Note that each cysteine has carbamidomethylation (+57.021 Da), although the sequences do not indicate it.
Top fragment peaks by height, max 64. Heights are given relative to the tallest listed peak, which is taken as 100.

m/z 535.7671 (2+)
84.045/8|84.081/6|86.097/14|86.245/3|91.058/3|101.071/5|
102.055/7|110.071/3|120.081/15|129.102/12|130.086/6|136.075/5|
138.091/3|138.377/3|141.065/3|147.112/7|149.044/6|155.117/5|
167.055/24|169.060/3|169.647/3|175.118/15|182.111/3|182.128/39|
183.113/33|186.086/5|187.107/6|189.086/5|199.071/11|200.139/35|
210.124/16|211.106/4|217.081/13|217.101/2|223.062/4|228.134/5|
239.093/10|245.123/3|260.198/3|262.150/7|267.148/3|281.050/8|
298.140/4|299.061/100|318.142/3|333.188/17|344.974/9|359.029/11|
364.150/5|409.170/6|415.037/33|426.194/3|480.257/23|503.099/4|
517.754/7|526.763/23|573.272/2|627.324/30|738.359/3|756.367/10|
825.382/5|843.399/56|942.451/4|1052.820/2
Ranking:
1. QVSEFFASR (high, 99%)
Mods: none | Molecular formula: C48H71N13O15 | Intensity explained: 41% | Bond coverage: 7 of 8 | Protein match: Nephrocystin 3-like N-terminal domain-containing protein (ASPBRDRAFT_162737, A0A1L9U5M6) | Location: 1222-1230 | Organism: Aspergillus brasiliensis | Observed mass: 1069.520 Da | Residues whose order the peaks leave open: Q1-V2
Peaks accounted for:
84.045/8 [imm E-H2O]|84.081/6 [unassigned]|86.097/14 [unassigned]|86.245/3 [unassigned]|91.058/3 [unassigned]|101.071/5 [a1]|
102.055/7 [imm E]|110.071/3 [unassigned]|120.081/15 [imm F]|129.102/12 [unassigned]|130.086/6 [unassigned]|136.075/5 [unassigned]|
138.091/3 [unassigned]|138.377/3 [unassigned]|141.065/3 [unassigned]|147.112/7 [unassigned]|149.044/6 [unassigned]|155.117/5 [unassigned]|
167.055/24 [unassigned]|169.060/3 [unassigned]|169.647/3 [unassigned]|175.118/15 [y1]|182.111/3 [unassigned]|182.128/39 [unassigned]|
183.113/33 [unassigned]|186.086/5 [unassigned]|187.107/6 [unassigned]|189.086/5 [unassigned]|199.071/11 [unassigned]|200.139/35 [a2]|
210.124/16 [b2-H2O]|211.106/4 [b2-NH3]|217.081/13 [unassigned]|217.101/2 [unassigned]|223.062/4 [unassigned]|228.134/5 [b2]|
239.093/10 [unassigned]|245.123/3 [y2-NH3]|260.198/3 [unassigned]|262.150/7 [y2]|267.148/3 [unassigned]|281.050/8 [unassigned]|
298.140/4 [b3-NH3]|299.061/100 [unassigned]|318.142/3 [unassigned]|333.188/17 [y3]|344.974/9 [unassigned]|359.029/11 [unassigned]|
364.150/5 [internal-SEF]|409.170/6 [unassigned]|415.037/33 [unassigned]|426.194/3 [b4-H2O]|480.257/23 [y4]|503.099/4 [unassigned]|
517.754/7 [unassigned]|526.763/23 [prec-H2O^2]|573.272/2 [b5-H2O]|627.324/30 [y5]|738.359/3 [unassigned]|756.367/10 [y6]|
825.382/5 [y7-H2O]|843.399/56 [y7]|942.451/4 [unassigned]|1052.820/2 [unassigned]

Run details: Sample from Aspergillus brasiliensis CBS 101740. Proteins were subjected to digestion with trypsin. Instrument: Q Exactive HF.